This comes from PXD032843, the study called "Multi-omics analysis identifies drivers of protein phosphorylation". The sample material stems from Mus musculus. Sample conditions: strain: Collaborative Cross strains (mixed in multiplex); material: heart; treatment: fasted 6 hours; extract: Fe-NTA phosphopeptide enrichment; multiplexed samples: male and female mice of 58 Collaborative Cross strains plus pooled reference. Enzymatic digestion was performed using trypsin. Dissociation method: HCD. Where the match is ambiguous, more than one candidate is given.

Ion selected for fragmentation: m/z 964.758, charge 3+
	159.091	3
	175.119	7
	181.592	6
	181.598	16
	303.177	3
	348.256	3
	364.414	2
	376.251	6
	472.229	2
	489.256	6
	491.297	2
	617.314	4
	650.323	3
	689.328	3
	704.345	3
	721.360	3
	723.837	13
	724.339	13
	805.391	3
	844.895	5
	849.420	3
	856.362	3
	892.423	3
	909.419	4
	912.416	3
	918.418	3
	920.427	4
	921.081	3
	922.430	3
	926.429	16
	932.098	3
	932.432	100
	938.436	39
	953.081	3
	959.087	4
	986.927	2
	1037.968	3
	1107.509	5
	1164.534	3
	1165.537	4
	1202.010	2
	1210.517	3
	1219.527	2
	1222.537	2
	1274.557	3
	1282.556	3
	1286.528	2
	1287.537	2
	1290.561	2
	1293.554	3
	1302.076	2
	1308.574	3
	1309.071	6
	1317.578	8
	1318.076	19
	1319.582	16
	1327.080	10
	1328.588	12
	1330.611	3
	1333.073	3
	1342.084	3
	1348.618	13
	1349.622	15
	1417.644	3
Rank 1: (tmtpro)-ANC(cam)AQEENRS(ph)PSGSQSTSGAWGAR (confidence 99%)
Modified residues: a TMTpro tag on the N-terminus, carbamidomethylation on C3 and phosphorylation on S10
Chemical formula: C106[13C]7H180N37[15N]2O46PS
Calculated monoisotopic mass: 2891.2579 Da
Share of listed intensity explained: 30%
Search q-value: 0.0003
Source protein: Cardiac-enriched FHL2-interacting protein (CEFIP, D3Z1D3)
Protein's organism: Mus musculus
Order taken from the database: N2-C3, N8-R9, P11-S12, G13-Q15, G19-A20, G22-A23
Matched peaks:
- 159.091: W immonium
- 175.119: y1+
- 303.177: y3+
- 348.256: a1+
- 376.251: b1+
- 472.229: y4-NH3+
- 489.256: y4+
- 617.314: y6+
- 650.323: b3+
- 689.328: b9++
- 704.345: y7+
- 721.360: b4+
- 723.837: b10-H3PO4++
- 724.339: b10-H3PO4++ M+1
- 805.391: y8+
- 849.420: b5+
- 856.362: b12-NH3++
- 892.423: y9+
- 932.098: precursor-H3PO4+++
- 959.087: precursor-NH3+++
- 1107.509: b7+
- 1164.534: y12+
- 1165.537: y12+ M+1
- 1286.528: b21-H2O++
- 1330.611: y14-H2O+
- 1348.618: y14+
- 1349.622: y14+ M+1
- 1417.644: y15-H3PO4+